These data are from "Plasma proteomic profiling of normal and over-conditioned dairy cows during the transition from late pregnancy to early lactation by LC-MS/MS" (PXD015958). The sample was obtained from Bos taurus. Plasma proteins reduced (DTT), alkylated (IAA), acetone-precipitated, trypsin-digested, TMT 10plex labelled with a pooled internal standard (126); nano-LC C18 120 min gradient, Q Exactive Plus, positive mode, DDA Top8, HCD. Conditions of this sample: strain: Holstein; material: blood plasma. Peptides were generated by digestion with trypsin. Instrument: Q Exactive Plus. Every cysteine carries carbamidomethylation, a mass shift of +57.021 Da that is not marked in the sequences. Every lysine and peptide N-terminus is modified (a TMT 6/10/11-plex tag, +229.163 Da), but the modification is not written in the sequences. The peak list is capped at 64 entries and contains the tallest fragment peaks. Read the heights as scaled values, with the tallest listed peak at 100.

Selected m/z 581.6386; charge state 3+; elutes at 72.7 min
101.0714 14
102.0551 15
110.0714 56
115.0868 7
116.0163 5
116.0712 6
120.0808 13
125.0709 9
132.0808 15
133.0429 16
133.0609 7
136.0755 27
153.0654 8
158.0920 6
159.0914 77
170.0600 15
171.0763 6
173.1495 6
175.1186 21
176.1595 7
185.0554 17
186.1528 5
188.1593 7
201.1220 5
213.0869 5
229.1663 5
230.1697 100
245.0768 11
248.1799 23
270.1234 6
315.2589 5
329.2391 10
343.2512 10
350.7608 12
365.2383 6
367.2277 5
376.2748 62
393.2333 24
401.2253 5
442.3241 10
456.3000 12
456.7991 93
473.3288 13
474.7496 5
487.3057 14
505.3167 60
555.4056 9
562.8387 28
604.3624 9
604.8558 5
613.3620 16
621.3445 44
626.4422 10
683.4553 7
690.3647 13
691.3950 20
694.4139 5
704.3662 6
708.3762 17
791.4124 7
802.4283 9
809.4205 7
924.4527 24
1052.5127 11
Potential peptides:
1. YLDSTDQWEK [high]
PTMs: only the fixed ones; Formula: C73[13C]8H121N15[15N]2O25; Monoisotopic mass: 1741.8929 Da; Error: +0.6 ppm; Matched intensity: 50%; Bonds covered: 8 of 9; Precursor neutral mass: 1741.894 Da; Peptide ends: one end was not made by the enzyme; Residues whose order the peaks leave open: L2-D3
Assigned peaks:
| m/z | ion |
|---|---|
| 101.0714 | imm(Q) |
| 102.0551 | imm(E) |
| 136.0755 | imm(Y) |
| 159.0914 | imm(W) |
| 230.1697 | cleaved tag |
| 365.2383 | a1+ |
| 376.2748 | y1+ |
| 393.2333 | b1+ |
| 401.2253 | y4-H2O++ |
| 487.3057 | y2-H2O+ |
| 505.3167 | y2+ |
| 621.3445 | b3+ |
| 690.3647 | b4-H2O+ |
| 691.3950 | y3+ |
| 708.3762 | b4+ |
| 791.4124 | b5-H2O+ |
| 802.4283 | y4-NH3+ |
| 809.4205 | b5+ |
| 924.4527 | b6+ |
| 1052.5127 | b7+ |